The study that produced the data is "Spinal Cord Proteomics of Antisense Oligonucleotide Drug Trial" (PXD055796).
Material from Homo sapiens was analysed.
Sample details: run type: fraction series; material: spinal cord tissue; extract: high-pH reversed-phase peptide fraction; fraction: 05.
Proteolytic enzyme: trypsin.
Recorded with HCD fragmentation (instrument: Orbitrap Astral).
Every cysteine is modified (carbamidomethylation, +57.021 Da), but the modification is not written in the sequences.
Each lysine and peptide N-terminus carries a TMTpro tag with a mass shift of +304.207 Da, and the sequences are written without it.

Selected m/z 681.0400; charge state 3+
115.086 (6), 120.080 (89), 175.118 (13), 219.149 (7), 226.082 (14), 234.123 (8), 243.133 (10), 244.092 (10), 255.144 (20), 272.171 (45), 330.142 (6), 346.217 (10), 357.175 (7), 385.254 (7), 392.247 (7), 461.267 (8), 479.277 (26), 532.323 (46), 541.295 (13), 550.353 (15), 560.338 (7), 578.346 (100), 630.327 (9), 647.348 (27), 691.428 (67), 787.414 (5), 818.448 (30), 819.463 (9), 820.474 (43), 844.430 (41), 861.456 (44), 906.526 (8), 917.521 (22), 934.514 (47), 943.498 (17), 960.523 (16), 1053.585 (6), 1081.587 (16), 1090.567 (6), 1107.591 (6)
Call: SSVLENFVGR[Deamidated]DFLPR
Assignment confidence: 0.90
Mods: citrullination on R10; Formula: C86[13C]7H146N22[15N]2O27; Calculated monoisotopic mass: 2040.0965 Da; Precursor mass error: +0.8 ppm; Backbone bonds with an ion: 13 of 14; Observed mass: 2040.098 Da; Stretches of unproven order: G9-R10
Labelled peaks: {"b3": 578.346, "Imm-F": 120.080, "b4": 691.428, "b6": 934.514, "y4": 532.323, "y2": 272.171, "y7": 861.456, "b5": 820.474, "y7-NH3": 844.430, "y5": 647.348, "b2": 479.277, "y2-NH3": 255.144, "y8-NH3": 943.498, "b7": 1081.587, "y8": 960.523, "a3": 550.353, "int(EN-H2O)": 226.082, "y1": 175.118, "int(LE)": 243.133, "int(EN)": 244.092, "y5-NH3": 630.327, "b2-H2O": 461.267, "b3-H2O": 560.338, "y3": 385.254, "int(LEN)": 357.175, "b1": 392.247, "int(GR[Deamidated]D)": 330.142, "a7": 1053.585, "y9": 1107.591, "y9-NH3": 1090.567, "y6-NH3": 787.414}